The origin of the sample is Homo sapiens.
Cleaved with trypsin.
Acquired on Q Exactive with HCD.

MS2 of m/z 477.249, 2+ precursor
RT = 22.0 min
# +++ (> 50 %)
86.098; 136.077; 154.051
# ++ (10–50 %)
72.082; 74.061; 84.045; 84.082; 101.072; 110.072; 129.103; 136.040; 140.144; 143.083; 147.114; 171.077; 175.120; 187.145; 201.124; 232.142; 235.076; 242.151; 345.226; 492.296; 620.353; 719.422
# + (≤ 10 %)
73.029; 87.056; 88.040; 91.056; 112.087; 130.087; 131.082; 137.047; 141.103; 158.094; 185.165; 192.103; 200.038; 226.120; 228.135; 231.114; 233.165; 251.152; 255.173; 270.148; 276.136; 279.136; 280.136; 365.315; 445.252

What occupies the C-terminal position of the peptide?
Arginine, i.e. R.

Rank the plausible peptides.
SM(ox)VQFIGR [near certain, 99%]

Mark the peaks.
175.120 → y1
232.142 → y2
345.226 → y3
492.296 → y4
620.353 → y5
719.422 → y6
235.076 → b2
158.094 → y1-NH3
171.077 → b2-CH4SO
270.148 → b3-CH4SO
445.252 → parent-CH4SO 2+
72.082 → Imm-V
84.045 → Imm-Q-NH3
86.098 → Imm-L/I
101.072 → Imm-Q
112.087 → Imm-R-NH3